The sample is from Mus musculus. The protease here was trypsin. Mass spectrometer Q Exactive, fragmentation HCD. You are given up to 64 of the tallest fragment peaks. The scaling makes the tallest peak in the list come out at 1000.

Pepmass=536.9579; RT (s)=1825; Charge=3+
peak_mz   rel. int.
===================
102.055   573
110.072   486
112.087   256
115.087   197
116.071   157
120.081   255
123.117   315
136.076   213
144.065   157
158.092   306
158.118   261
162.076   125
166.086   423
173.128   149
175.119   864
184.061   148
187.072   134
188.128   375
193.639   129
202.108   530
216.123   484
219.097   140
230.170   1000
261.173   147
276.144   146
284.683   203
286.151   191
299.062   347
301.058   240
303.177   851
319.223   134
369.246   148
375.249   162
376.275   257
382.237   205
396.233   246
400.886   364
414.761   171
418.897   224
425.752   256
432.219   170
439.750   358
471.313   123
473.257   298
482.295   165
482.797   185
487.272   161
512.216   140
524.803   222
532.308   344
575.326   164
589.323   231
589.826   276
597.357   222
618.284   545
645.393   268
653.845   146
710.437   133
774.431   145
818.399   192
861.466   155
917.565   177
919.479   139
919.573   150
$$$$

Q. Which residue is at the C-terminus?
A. That is arginine (R).

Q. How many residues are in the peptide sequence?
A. The peptide is 11 residues long.

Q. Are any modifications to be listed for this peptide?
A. Yes, this peptide carries a TMT 6/10/11-plex tag on the N-terminus.

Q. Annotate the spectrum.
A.
175.12,y1
303.18,y2
432.22,y3
618.28,y5
818.40,y7
193.64,b1^2
396.23,b4^2
439.75,b5^2
524.80,b7^2
589.32,b8^2
653.85,b9^2
158.09,y1-17
286.15,y2-17
532.31,b2-17
645.39,b3-17
774.43,b4-17
861.47,b5-17
102.06,Imm-E
112.09,Imm-R-17
136.08,Imm-Y
230.17,tag ion
589.83,b8^2 iso1

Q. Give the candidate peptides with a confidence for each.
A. [TMT6plex]-RYLESLGEEQR (0.99)

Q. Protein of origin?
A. Nucleobindin-1 (Nucb1, Q02819), residues 188 to 198.

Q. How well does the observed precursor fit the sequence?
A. Using the theoretical m/z of 536.9563, one obtains an error of +3.0 ppm.

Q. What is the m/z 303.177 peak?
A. Peak at m/z 303.177, assigned y2: the last 2 residues (QR), charge 1+.

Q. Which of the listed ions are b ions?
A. b1, b4, b5, b7, b8 and b9.